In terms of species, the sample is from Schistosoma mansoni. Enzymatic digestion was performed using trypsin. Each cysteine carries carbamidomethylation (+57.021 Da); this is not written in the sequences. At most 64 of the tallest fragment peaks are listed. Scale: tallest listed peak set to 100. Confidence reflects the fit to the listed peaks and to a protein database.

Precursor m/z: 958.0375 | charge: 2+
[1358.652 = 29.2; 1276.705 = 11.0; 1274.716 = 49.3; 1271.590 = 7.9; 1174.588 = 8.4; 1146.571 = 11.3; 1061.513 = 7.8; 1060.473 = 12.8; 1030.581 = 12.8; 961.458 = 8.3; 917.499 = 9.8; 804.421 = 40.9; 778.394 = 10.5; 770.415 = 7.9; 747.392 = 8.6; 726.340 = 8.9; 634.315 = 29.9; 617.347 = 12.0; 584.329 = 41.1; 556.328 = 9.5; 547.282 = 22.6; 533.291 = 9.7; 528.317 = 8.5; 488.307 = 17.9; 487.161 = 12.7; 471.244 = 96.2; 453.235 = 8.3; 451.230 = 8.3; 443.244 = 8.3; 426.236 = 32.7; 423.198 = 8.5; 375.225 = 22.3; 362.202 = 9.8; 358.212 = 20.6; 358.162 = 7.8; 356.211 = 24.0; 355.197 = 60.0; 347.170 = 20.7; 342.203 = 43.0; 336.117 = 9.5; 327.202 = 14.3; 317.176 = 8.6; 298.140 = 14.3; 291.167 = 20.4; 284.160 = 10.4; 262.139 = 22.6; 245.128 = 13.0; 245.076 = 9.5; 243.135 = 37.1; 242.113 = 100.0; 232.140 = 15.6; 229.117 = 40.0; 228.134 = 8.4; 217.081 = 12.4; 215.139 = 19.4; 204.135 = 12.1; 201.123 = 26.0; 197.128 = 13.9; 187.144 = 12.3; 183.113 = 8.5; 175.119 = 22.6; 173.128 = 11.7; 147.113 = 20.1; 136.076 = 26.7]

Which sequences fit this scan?
[Acetyl]-AQIASKPFLIGISGGAASGK
Posterior probability: 99%

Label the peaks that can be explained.
y1+	147.113
y2+	204.135
y3+	291.167
y4+	362.202
y7+	547.282
y8+	634.315
y9+	747.392
y10+	804.421
y11+	917.499
y12+	1030.581
y14+	1274.716
b2+	242.113
b3+	355.197
b4+	426.236
b10++	556.328
a3+	327.202
int(PFL)	358.212
int(PFLIG)	528.317

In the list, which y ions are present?
y1, y2, y3, y4, y7, y8, y9, y10, y11, y12 and y14.